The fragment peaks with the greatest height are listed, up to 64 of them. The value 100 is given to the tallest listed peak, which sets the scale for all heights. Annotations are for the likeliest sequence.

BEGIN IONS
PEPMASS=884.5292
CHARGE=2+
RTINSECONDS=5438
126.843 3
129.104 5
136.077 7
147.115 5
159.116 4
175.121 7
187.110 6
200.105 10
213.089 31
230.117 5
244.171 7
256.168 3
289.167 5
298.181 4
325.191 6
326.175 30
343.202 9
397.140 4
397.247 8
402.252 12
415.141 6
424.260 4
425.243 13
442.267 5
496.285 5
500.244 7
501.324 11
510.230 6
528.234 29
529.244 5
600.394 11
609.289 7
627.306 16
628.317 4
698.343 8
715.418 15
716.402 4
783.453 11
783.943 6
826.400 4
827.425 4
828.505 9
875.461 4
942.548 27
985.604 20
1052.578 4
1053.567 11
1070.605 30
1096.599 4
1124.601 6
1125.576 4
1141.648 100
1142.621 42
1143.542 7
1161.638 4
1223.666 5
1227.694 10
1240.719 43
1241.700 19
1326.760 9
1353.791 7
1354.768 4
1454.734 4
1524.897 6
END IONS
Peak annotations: 147.12 -> y1+ +K, 985.60 -> y9+, 1227.69 -> y11+ +NQ, 187.11 -> b2+ +SV, 343.20 -> b4+ +VG, 442.27 -> b5+ +V, 783.45 -> b8+ +VNQ, 129.10 -> y1-H2O+, 325.19 -> b4-H2O+, 424.26 -> b5-H2O+, 159.12 -> a2+
Putative peptide: SVVGVVNQPIDVTVTLK (prob. 90%)
Elemental formula: C79H138N20O25 | Intensity explained: 12% | Cleavages seen: 6 of 16 | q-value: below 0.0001 | Protein match: Piezo-type mechanosensitive ion channel component 1 (PIEZO1, Q92508) | Position in protein: 2199-2215 | Stretches of unproven order: S1-V2, V3-G4, N7-Q8, P9-L16

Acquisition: Sample: Homo sapiens. Proteins were digested with trypsin. Note that the data were acquired on Q Exactive with HCD fragmentation.